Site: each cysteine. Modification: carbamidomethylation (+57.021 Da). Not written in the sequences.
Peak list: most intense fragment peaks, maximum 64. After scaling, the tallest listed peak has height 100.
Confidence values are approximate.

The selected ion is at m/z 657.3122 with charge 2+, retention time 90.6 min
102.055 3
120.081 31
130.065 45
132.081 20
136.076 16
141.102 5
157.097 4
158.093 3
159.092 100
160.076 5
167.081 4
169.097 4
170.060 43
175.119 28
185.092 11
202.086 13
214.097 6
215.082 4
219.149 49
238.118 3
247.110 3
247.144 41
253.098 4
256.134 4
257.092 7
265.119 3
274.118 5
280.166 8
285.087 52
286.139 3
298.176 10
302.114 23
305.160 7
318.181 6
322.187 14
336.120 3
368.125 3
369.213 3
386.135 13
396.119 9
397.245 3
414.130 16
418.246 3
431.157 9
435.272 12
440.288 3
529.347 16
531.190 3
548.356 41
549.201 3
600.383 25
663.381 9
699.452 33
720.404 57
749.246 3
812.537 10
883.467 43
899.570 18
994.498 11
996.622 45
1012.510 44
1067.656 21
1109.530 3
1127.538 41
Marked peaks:
imm. E 102.055
imm. F 120.081
imm. Y 136.076
y1-NH3 158.093
imm. W 159.092
y1 175.119
a2 274.118
internal-GDL 286.139
b2 302.114
y2-NH3 305.160
y2 322.187
internal-YGD 336.120
y3-NH3 418.246
b3 431.157
y3 435.272
y4 548.356
y5 663.381
y6 720.404
y7 883.467
y8-H2O 994.498
y8 1012.510
y9-H2O 1109.530
y9 1127.538
Leading candidate: WDEYGDLLFR 0.99
Modified residues: none
Molecular formula: C62H84N14O18
Precursor error: +0.8 ppm
Bonds covered: 9 of 9
Measured neutral mass: 1312.610 Da
Order taken from the database: none
Another precursor seems to contribute: FVAPSIVAGLALR, 2+, precursor 657.40. Ions: b2 247.144, b3 318.181, y5 529.347, y6 600.383, y7 699.452, y8 812.537, y9 899.570, y10 996.622, y11 1067.656

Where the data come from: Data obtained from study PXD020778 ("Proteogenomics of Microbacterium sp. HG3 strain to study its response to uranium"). Biological source: Microbacterium sp. Recorded for this sample: strain: HG3. Proteins were proteolysed with trypsin. MS instrument: Q Exactive HF.